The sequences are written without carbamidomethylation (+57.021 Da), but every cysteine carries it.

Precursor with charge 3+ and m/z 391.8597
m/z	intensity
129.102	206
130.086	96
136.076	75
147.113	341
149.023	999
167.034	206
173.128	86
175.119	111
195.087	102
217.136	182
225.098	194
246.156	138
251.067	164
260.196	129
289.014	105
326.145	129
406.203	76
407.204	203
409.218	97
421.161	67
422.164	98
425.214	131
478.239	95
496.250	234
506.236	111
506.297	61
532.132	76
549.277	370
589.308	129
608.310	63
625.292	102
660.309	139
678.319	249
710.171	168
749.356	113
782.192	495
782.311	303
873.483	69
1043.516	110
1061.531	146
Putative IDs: {"SHTVAEAS[-18.0106]YAR": "90%"}
Modifications: dehydration on S8
Chemical formula: C50H76N16O17
Error: -0.1 ppm
Intensity explained: 34%
Backbone bonds with an ion: 9 of 10
Protein match: Unconventional myosin-Ig (Myo1g, Q5SUA5)
Position in protein: 348-358
Taxon: Mus musculus
Observed mass: 1172.557 Da
Residues whose order the peaks leave open: S1-H2
Matched peaks: 136.08: immonium Y | 175.12: y(1) | 225.10: b(2) | 246.16: y(2) | 326.15: b(3) | 407.20: b(4)-H2O | 409.22: y(3) | 425.21: b(4) | 478.24: y(4) | 496.25: b(5) | 549.28: y(5) | 625.29: b(6) | 660.31: y(6)-H2O | 678.32: y(6) | 749.36: y(7)

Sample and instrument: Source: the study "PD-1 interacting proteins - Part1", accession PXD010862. Taxon: Mus musculus. Conditions of this sample: material: CD4+ effector T cells; extract: Strep-Tactin affinity purification of PD-1 complexes. Protease: trypsin. Instrument | Orbitrap Fusion Lumos. Multiply charged fragments may be listed at their singly charged m/z, since the data were charge-deconvoluted.